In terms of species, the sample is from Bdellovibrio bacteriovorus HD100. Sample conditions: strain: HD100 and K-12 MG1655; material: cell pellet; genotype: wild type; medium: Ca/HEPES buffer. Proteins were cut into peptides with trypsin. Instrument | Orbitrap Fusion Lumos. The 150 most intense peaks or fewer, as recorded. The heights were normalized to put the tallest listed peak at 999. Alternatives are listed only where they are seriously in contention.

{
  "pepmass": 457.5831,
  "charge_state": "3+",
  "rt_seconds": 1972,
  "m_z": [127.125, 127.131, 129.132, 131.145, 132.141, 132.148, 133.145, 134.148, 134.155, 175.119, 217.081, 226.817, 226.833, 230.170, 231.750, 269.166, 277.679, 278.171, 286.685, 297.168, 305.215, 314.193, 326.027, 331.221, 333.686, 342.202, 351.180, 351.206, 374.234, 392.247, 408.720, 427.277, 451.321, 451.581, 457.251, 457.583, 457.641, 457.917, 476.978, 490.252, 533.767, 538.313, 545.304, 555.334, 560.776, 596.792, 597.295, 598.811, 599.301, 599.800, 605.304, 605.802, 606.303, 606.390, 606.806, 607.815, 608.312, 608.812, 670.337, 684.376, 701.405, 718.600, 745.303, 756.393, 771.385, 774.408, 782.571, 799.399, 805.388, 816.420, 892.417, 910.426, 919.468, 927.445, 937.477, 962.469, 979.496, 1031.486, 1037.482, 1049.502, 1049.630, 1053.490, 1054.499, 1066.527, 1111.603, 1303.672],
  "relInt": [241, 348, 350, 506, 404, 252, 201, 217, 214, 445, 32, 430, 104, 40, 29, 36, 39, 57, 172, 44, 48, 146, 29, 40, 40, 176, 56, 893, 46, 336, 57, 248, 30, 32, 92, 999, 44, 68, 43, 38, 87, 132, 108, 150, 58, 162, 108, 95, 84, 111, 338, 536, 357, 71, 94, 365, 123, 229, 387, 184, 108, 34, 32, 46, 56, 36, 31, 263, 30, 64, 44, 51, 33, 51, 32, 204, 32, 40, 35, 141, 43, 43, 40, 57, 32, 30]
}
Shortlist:
#1 (+304.21)-SYDEQIRR (confidence 99%)
Mods: a TMTpro tag on the N-terminus
Chemical formula: C52[13C]7H96N16[15N]2O19
Residues whose order the peaks leave open: none
What each peak is:
- 127.13: reporter ion
- 127.13: reporter ion
- 129.13: reporter ion
- 131.15: reporter ion
- 132.14: reporter ion
- 132.15: reporter ion
- 133.15: reporter ion
- 134.15: reporter ion
- 134.16: reporter ion
- 175.12: y1
- 278.17: y4-NH3++
- 286.69: y4++
- 305.22: intact tag
- 314.19: y2-NH3
- 331.22: y2
- 342.20: y5-H2O++
- 351.21: y5++
- 392.25: b1
- 408.72: y6++
- 427.28: y3-NH3
- 451.58: precursor-H2O+++
- 457.58: precursor+++
- 457.92: precursor+++ 13C
- 490.25: y7++
- 555.33: y4-NH3
- 598.81: b7++
- 670.34: b3
- 684.38: y5-NH3
- 701.41: y5
- 799.40: y6-NH3
- 927.45: b5
- 962.47: y7-NH3
- 979.50: y7